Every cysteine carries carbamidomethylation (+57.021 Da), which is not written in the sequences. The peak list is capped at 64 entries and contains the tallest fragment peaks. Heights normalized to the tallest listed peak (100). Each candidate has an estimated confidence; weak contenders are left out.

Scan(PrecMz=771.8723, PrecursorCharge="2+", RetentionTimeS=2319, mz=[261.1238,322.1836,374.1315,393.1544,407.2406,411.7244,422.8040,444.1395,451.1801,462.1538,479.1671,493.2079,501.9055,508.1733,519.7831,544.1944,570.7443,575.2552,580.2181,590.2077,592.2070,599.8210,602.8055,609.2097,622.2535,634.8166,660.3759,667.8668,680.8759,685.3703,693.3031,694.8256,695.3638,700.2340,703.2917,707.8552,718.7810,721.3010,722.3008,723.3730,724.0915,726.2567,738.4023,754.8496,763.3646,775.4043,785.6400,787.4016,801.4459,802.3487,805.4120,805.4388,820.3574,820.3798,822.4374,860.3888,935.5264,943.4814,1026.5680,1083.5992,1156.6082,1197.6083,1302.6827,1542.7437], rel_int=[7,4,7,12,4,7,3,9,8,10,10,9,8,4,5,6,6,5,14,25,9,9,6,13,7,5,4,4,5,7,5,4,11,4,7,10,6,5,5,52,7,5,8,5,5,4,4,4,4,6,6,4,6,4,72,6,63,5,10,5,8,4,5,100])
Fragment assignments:
723.37: y5
822.44: y6
411.72: y6²⁺
935.53: y7
1197.61: y9
721.30: b6
820.38: b7
805.41: y6-NH3
590.21: b5-H2O
703.29: b6-H2O
802.35: b7-H2O
693.30: a6
763.36: p-NH3²⁺
1542.74: p
Potential peptides:
  ESEDFIVEQYKR (90%)
Elemental formula: C68H103N17O24
Calculated mass: 1541.7362 Da
Bonds covered: 4 of 11
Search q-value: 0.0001
Organism: Bos taurus

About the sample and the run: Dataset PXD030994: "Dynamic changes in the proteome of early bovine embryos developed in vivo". Material from Bos taurus was analysed. Sample conditions: strain: Holstein (donor dams); material: pooled embryos; setting: developed in vivo; time: blastocyst. Cleaved with trypsin. The measurements were made on timsTOF Pro.